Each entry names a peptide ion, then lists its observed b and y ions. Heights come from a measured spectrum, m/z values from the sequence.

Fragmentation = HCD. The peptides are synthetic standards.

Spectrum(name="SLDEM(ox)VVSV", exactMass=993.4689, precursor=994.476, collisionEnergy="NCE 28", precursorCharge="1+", peaks=[
    (201.123, 0.130, "b2"),
    (316.150, 0.100, "b3"),
    (445.193, 0.190, "b4"),
    (592.228, 0.580, "b5"),
    (691.297, 1.000, "b6"),
    (790.365, 0.290, "b7")
])

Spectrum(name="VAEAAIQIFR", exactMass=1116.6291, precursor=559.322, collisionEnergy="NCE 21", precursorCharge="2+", peaks=[
    (171.113, 0.860, "b2"),
    (175.119, 0.180, "y1"),
    (300.155, 0.550, "b3"),
    (322.187, 0.490, "y2"),
    (338.711, 0.020, "y5²⁺"),
    (371.193, 0.490, "b4"),
    (374.229, 0.020, "y6²⁺"),
    (409.748, 0.020, "y7²⁺"),
    (435.271, 0.360, "y3"),
    (442.230, 0.630, "b5"),
    (474.269, 0.640, "y8²⁺"),
    (509.788, 0.210, "y9²⁺"),
    (555.314, 0.420, "b6"),
    (563.330, 1.000, "y4"),
    (676.414, 0.930, "y5"),
    (683.372, 0.160, "b7"),
    (747.451, 0.800, "y6"),
    (796.456, 0.180, "b8"),
    (818.488, 0.660, "y7"),
    (943.525, 0.070, "b9"),
    (947.531, 0.690, "y8"),
    (1018.568, 0.180, "y9")
])

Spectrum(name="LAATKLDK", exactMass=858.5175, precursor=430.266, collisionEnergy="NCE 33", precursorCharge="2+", peaks=[
    (147.113, 0.240, "y1"),
    (185.128, 0.560, "b2"),
    (252.163, 0.010, "y4²⁺"),
    (256.166, 0.060, "b3"),
    (262.140, 0.180, "y2"),
    (302.687, 0.060, "y5²⁺"),
    (338.205, 0.170, "y6²⁺"),
    (357.213, 0.120, "b4"),
    (373.724, 0.290, "y7²⁺"),
    (375.224, 0.350, "y3"),
    (485.308, 0.260, "b5"),
    (503.319, 0.240, "y4"),
    (598.392, 0.020, "b6"),
    (604.366, 0.370, "y5"),
    (675.404, 1.000, "y6"),
    (713.419, 0.040, "b7"),
    (746.441, 0.860, "y7")
])

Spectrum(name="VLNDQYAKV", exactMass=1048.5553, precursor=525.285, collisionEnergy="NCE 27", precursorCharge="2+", peaks=[
    (118.086, 0.040, "y1"),
    (213.160, 0.320, "b2"),
    (246.181, 0.120, "y2"),
    (317.218, 0.060, "y3"),
    (327.203, 0.030, "b3"),
    (419.209, 0.030, "y7²⁺"),
    (442.230, 0.030, "b4"),
    (466.745, 0.090, "b8²⁺"),
    (475.751, 0.080, "y8²⁺"),
    (480.282, 0.060, "y4"),
    (570.288, 0.020, "b5"),
    (608.340, 0.070, "y5"),
    (723.367, 0.140, "y6"),
    (733.352, 0.030, "b6"),
    (804.389, 0.040, "b7"),
    (837.410, 1.000, "y7"),
    (950.494, 0.220, "y8")
])

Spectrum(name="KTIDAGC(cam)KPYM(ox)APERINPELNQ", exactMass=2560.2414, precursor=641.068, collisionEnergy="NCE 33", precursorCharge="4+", peaks=[
    (147.076, 0.691, "y1"),
    (230.150, 0.103, "b2"),
    (261.119, 0.299, "y2"),
    (343.234, 0.062, "b3"),
    (374.203, 0.031, "y3"),
    (427.870, 0.041, "b11³⁺"),
    (458.261, 0.124, "b4"),
    (486.253, 0.021, "b9²⁺"),
    (529.298, 0.052, "b5"),
    (567.784, 0.093, "b10²⁺"),
    (578.948, 0.041, "b15³⁺"),
    (586.320, 0.021, "b6"),
    (600.299, 0.021, "y5"),
    (616.643, 0.052, "b16³⁺"),
    (641.302, 0.072, "b11²⁺"),
    (654.657, 1.000, "b17³⁺"),
    (676.820, 0.072, "b12²⁺"),
    (687.008, 0.052, "b18³⁺"),
    (714.342, 0.010, "y6"),
    (725.347, 0.021, "b13²⁺"),
    (730.022, 0.845, "b19³⁺"),
    (746.350, 0.062, "b7"),
    (767.717, 0.134, "b20³⁺"),
    (805.731, 0.072, "b21³⁺"),
    (811.723, 0.021, "y21³⁺"),
    (867.919, 0.031, "b15²⁺"),
    (874.445, 0.072, "b8"),
    (908.457, 0.021, "y15²⁺"),
    (981.482, 0.124, "b17²⁺"),
    (1016.983, 0.021, "y17²⁺"),
    (1030.009, 0.010, "b18²⁺"),
    (1094.530, 0.196, "b19²⁺"),
    (1134.561, 0.021, "b10"),
    (1151.072, 0.031, "b20²⁺")
])

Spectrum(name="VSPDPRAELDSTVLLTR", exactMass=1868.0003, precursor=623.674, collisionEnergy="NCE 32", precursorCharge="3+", peaks=[
    (175.119, 0.040, "y1"),
    (187.108, 0.090, "b2"),
    (276.167, 0.020, "y2"),
    (389.251, 0.070, "y3"),
    (502.335, 0.180, "y4"),
    (601.403, 0.080, "y5"),
    (702.451, 0.030, "y6"),
    (735.917, 1.000, "y13²⁺"),
    (789.483, 0.050, "y7"),
    (793.431, 0.010, "y14²⁺"),
    (841.957, 0.100, "y15²⁺"),
    (852.421, 0.020, "b8"),
    (885.473, 0.050, "y16²⁺"),
    (904.510, 0.020, "y8")
])

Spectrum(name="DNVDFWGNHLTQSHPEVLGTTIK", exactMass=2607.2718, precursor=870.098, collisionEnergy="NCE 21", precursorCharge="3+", peaks=[
    (147.113, 0.130, "y1"),
    (230.077, 0.444, "b2"),
    (260.197, 0.037, "y2"),
    (329.146, 0.185, "b3"),
    (444.173, 0.259, "b4"),
    (479.284, 0.167, "y9²⁺"),
    (547.814, 0.074, "y10²⁺"),
    (591.241, 0.204, "b5"),
    (591.330, 0.037, "y11²⁺"),
    (632.398, 0.037, "y6"),
    (705.883, 0.111, "y13²⁺"),
    (762.425, 0.093, "y14²⁺"),
    (777.320, 0.167, "b6"),
    (826.366, 0.556, "b14²⁺"),
    (830.954, 0.185, "y15²⁺"),
    (887.976, 0.167, "y16²⁺"),
    (916.487, 1.000, "y17²⁺"),
    (957.562, 0.519, "y9"),
    (1009.526, 0.629, "y18²⁺"),
    (1083.061, 0.278, "y19²⁺"),
    (1140.574, 0.426, "y20²⁺"),
    (1175.048, 0.056, "b21²⁺"),
    (1190.108, 0.056, "y21²⁺"),
    (1231.590, 0.056, "b22²⁺"),
    (1651.725, 0.037, "b14")
])

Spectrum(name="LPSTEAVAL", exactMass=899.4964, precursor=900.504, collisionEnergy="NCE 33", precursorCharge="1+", peaks=[
    (203.139, 0.085, "y2"),
    (211.144, 0.305, "b2"),
    (298.176, 0.186, "b3"),
    (399.224, 0.169, "b4"),
    (528.266, 0.491, "b5"),
    (599.304, 1.000, "b6"),
    (698.372, 0.356, "b7"),
    (769.409, 0.136, "b8"),
    (787.420, 0.068, "y8")
])

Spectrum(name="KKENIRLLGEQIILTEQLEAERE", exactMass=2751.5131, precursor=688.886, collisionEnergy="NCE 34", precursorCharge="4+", peaks=[
    (129.102, 0.270, "b2²⁺"),
    (148.060, 0.160, "y1"),
    (257.197, 0.030, "b2"),
    (304.162, 0.160, "y2"),
    (373.688, 0.020, "y6²⁺"),
    (433.204, 0.120, "y3"),
    (437.258, 0.070, "b11³⁺"),
    (437.717, 0.010, "y7²⁺"),
    (474.952, 0.020, "b12³⁺"),
    (498.322, 0.030, "b8²⁺"),
    (504.241, 0.430, "y4"),
    (512.647, 0.020, "b13³⁺"),
    (584.024, 0.060, "b15³⁺"),
    (591.354, 0.160, "b10²⁺"),
    (627.039, 0.010, "b16³⁺"),
    (633.284, 0.610, "y5"),
    (655.383, 0.920, "b11²⁺"),
    (711.925, 1.000, "b12²⁺"),
    (746.368, 0.330, "y6"),
    (768.467, 0.520, "b13²⁺"),
    (769.468, 0.180, "b6"),
    (825.009, 0.220, "b14²⁺"),
    (874.427, 0.190, "y7"),
    (875.533, 0.050, "b15²⁺"),
    (940.054, 0.060, "b16²⁺"),
    (1003.469, 0.090, "y8"),
    (1004.083, 0.080, "b17²⁺"),
    (1104.517, 0.110, "y9"),
    (1181.700, 0.020, "b10"),
    (1217.601, 0.050, "y10")
])

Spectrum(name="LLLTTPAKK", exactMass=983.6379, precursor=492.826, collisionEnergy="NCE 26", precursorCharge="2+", peaks=[
    (147.113, 0.040, "y1"),
    (227.175, 0.590, "b2"),
    (275.208, 0.010, "y2"),
    (340.259, 0.070, "b3"),
    (379.742, 0.230, "y7²⁺"),
    (436.284, 0.150, "y8²⁺"),
    (441.307, 0.020, "b4"),
    (443.298, 0.130, "y4"),
    (544.345, 0.120, "y5"),
    (645.393, 0.450, "y6"),
    (758.477, 1.000, "y7"),
    (871.561, 0.090, "y8")
])

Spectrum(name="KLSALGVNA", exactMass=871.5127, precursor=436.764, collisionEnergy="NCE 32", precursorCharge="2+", peaks=[
    (204.098, 0.440, "y2"),
    (242.186, 0.060, "b2"),
    (285.684, 0.020, "b6²⁺"),
    (303.166, 0.010, "y3"),
    (329.218, 0.050, "b3"),
    (400.255, 0.180, "b4"),
    (513.340, 0.220, "b5"),
    (570.361, 1.000, "b6"),
    (669.429, 0.420, "b7"),
    (783.472, 0.090, "b8")
])

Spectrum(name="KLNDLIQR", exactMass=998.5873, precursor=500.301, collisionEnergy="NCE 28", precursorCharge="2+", peaks=[
    (242.186, 0.090, "b2"),
    (356.229, 0.020, "b3"),
    (416.262, 0.090, "y3"),
    (471.256, 0.090, "b4"),
    (529.346, 0.230, "y4"),
    (584.340, 0.010, "b5"),
    (644.373, 0.120, "y5"),
    (758.416, 1.000, "y6"),
    (871.500, 0.790, "y7")
])

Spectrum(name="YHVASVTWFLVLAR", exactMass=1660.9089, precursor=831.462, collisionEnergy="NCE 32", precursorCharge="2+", peaks=[
    (175.119, 0.080, "y1"),
    (301.130, 1.000, "b2"),
    (400.198, 0.370, "b3"),
    (471.235, 0.060, "b4"),
    (558.267, 0.030, "b5"),
    (571.393, 0.030, "y5"),
    (718.461, 0.070, "y6"),
    (749.930, 0.060, "y13²⁺"),
    (904.540, 0.100, "y7"),
    (1005.588, 0.220, "y8"),
    (1104.656, 0.140, "y9"),
    (1191.688, 0.250, "y10"),
    (1262.726, 0.660, "y11"),
    (1361.794, 0.570, "y12")
])

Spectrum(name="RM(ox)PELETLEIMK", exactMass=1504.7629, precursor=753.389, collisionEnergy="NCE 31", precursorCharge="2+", peaks=[
    (147.113, 0.680, "y1"),
    (278.153, 1.000, "y2"),
    (304.144, 0.100, "b2"),
    (391.237, 0.350, "y3"),
    (437.210, 0.230, "b7²⁺"),
    (493.752, 0.170, "b8²⁺"),
    (520.280, 0.140, "y4"),
    (530.239, 0.040, "b4"),
    (558.274, 0.310, "b9²⁺"),
    (633.364, 0.050, "y5"),
    (643.323, 0.050, "b5"),
    (734.412, 0.050, "y6"),
    (772.366, 0.230, "b6"),
    (863.454, 0.030, "y7"),
    (873.413, 0.380, "b7"),
    (976.538, 0.050, "y8"),
    (986.498, 0.270, "b8"),
    (1115.540, 1.000, "b9"),
    (1228.624, 0.320, "b10"),
    (1359.665, 0.160, "b11")
])